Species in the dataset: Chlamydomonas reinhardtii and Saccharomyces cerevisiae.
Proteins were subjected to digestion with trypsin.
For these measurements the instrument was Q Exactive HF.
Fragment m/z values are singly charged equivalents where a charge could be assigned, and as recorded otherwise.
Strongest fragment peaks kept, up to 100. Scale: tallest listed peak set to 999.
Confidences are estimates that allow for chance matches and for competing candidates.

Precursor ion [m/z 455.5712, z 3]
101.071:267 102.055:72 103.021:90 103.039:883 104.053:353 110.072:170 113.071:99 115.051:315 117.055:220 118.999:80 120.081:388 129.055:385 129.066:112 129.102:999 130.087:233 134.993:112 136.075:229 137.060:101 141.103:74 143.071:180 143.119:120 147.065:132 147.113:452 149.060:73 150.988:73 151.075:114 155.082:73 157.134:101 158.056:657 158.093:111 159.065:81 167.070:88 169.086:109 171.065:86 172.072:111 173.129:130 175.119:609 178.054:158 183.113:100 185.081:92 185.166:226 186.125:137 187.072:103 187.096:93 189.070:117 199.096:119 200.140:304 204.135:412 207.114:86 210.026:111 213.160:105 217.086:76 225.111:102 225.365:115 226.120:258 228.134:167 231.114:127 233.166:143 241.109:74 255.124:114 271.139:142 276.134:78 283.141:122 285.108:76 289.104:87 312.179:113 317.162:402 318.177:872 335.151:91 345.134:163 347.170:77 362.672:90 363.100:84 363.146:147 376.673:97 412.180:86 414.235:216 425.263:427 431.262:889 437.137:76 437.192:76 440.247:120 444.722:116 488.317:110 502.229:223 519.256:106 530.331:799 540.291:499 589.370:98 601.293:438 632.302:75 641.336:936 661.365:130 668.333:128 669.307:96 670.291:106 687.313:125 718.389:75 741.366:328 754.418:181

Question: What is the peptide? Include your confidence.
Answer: {"QFKDQGMVINGK": 0.99}

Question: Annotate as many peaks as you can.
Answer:
101.071 → a1
104.053 → imm. M
120.081 → imm. F
129.102 → y1-H2O
130.087 → y1-NH3
147.113 → y1
186.125 → y2-H2O
204.135 → y2
276.134 → b2
318.177 → y3
414.235 → y4-NH3
431.262 → y4
502.229 → b4-NH3
519.256 → b4
530.331 → y5
601.293 → b11-NH3++
661.365 → y6
687.313 → b6-NH3
718.389 → y7